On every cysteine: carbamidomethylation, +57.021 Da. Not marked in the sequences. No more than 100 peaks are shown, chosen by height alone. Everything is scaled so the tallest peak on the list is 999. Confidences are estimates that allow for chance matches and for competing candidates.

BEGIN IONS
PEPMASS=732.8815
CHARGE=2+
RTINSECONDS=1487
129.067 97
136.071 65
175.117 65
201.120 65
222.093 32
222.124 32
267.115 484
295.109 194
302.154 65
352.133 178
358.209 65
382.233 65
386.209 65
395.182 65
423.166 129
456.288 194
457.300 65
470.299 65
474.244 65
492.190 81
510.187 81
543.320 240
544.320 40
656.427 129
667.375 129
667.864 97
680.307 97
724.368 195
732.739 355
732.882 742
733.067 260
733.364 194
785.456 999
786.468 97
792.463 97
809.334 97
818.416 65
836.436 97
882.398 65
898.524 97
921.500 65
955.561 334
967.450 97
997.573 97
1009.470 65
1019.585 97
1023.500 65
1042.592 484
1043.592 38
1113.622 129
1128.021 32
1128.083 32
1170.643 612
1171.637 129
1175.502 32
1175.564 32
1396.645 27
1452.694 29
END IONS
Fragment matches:
* 175.117 = y1 +R
* 456.288 = y4 +PLA
* 543.320 = y5 +S
* 785.456 = y7 +EL
* 898.524 = y8 +I
* 955.561 = y9 +G
* 1042.592 = y10 +S
* 1113.622 = y11 +A
* 1170.643 = y12 +G
* 295.109 = b2 +MY
* 352.133 = b3 +G
* 423.166 = b4 +A
* 680.307 = b7 +SGI
* 809.334 = b8 +E
* 1009.470 = b10 +LS
* 492.190 = b5-H2O
* 267.115 = a2
* 724.368 = precursor-NH3++
* 201.120 = LS internal
* 544.320 = y5 M+1
* 1043.592 = y10 M+1
* 1171.637 = y12 M+1
Match: MYGASGIELSPLAR
Est. probability: 0.99
Chemical formula: C64H105N17O20S
Share of listed intensity explained: 57%
Bond coverage: 10 of 13
Precursor neutral mass: 1463.748 Da

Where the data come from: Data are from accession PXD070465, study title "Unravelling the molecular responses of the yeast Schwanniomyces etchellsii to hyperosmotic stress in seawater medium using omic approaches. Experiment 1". Recorded for this sample: organism: Schwanniomyces etchellsii; strain: CECT 11406; material: yeast cells. The digestion used trypsin. The instrument was TripleTOF 6600+.